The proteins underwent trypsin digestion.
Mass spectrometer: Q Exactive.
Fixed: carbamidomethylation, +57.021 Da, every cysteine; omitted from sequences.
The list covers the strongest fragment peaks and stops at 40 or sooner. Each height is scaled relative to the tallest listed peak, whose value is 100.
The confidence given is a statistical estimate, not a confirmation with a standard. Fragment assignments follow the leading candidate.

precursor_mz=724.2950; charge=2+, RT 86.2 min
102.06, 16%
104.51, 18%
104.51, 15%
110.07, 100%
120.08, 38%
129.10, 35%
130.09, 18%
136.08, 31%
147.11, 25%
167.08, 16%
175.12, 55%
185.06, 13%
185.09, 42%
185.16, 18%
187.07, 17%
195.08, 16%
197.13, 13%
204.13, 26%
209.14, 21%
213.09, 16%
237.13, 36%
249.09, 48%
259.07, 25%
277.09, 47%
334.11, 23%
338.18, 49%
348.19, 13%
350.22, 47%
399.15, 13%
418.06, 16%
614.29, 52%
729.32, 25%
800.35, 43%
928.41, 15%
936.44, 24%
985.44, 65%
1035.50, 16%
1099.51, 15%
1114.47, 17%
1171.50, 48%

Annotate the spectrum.
175.12 is y1, 338.18 is y2, 614.29 is y4, 729.32 is y5, 800.35 is y6, 928.41 is y7, 985.44 is y8, 1114.47 is y9, 1171.50 is y10, 277.09 is b2, 334.11 is b3, 213.09 is b2-CH4SO, 259.07 is b2-H2O, 399.15 is b4-CH4SO, 249.09 is a2, 187.07 is EG internal, 102.06 is immonium E, 120.08 is immonium F, 136.08 is immonium Y

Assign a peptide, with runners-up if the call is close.
M[Oxidation]EGEGQADFEYR - 0.99

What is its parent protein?
NAD(+) hydrolase ThsA (BB0483, A0A0H3LPW0), residues 229 to 240.

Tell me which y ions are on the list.
y1, y2, y4, y5, y6, y7, y8, y9 and y10.